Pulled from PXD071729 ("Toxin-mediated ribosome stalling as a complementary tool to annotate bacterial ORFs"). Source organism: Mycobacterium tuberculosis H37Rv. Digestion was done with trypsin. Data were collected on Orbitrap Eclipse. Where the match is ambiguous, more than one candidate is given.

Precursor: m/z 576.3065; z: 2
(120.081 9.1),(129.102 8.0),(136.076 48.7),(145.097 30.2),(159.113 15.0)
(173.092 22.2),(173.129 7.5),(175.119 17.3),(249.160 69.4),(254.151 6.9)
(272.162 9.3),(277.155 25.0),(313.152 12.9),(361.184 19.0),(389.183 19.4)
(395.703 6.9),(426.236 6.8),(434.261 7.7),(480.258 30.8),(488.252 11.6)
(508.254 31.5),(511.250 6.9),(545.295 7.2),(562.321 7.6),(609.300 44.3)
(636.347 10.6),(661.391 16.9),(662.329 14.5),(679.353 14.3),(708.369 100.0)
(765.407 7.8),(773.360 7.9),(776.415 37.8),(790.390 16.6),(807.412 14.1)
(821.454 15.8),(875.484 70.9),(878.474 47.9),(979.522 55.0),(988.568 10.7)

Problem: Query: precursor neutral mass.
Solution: The expression (m/z − 1.00728) × 2 evaluates to 1150.598 Da.

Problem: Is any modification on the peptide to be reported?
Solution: No, none.

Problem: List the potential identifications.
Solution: TATGIVEGFTR [99%]

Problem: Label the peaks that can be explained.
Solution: 175.119 = y1, 480.258 = y4, 609.300 = y5, 708.369 = y6, 821.454 = y7, 878.474 = y8, 979.522 = y9, 173.092 = b2, 313.152 = b4-H2O, 426.236 = b5-H2O, 145.097 = a2, 254.151 = internal TGI-H2O, 272.162 = internal TGI, 120.081 = F immonium
Probable co-eluting peptide: YLVDVQSVTK (2+), giving 277.155 = b2, 434.261 = y4, 562.321 = y5, 661.391 = y6, 776.415 = y7, 875.484 = y8, 988.568 = y9